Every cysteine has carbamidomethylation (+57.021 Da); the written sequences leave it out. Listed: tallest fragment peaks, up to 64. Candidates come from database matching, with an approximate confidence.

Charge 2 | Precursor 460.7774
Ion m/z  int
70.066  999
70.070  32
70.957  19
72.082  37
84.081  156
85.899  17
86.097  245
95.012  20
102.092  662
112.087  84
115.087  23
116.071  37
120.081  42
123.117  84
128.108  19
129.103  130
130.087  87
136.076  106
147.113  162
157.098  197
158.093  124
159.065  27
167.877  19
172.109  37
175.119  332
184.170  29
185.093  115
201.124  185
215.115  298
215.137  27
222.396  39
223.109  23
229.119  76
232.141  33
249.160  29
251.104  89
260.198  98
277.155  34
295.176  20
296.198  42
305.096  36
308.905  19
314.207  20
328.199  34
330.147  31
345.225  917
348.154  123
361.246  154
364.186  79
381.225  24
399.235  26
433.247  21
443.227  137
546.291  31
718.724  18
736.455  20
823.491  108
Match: PSYIVTLK (99%)
Elemental formula: C44H73N9O12
Calculated monoisotopic mass: 919.5379 Da
Precursor mass error: +2.6 ppm
Bond coverage: 6 of 7
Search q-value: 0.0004
Taxon: Sordaria macrospora
Fragment assignments: 70.07 [P immonium]; 72.08 [V immonium]; 84.08 [K-NH3 immonium]; 86.10 [L/I immonium]; 129.10 [y1-H2O+]; 130.09 [y1-NH3+]; 136.08 [Y immonium]; 147.11 [y1+]; 157.10 [a2+]; 185.09 [b2+]; 260.20 [y2+]; 296.20 [internal IVT-H2O]; 314.21 [internal IVT]; 330.15 [b3-H2O+]; 348.15 [b3+]; 361.25 [y3+]; 364.19 [internal SYI]; 443.23 [b4-H2O+]; 736.46 [y6+]; 823.49 [y7+]

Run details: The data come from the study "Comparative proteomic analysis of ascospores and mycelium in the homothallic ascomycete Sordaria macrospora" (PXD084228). The sample under study is from Sordaria macrospora. Experimental condition: genotype: wild type; medium: SWG medium. Proteins were proteolysed with trypsin. Acquisition: HCD on Q Exactive HF.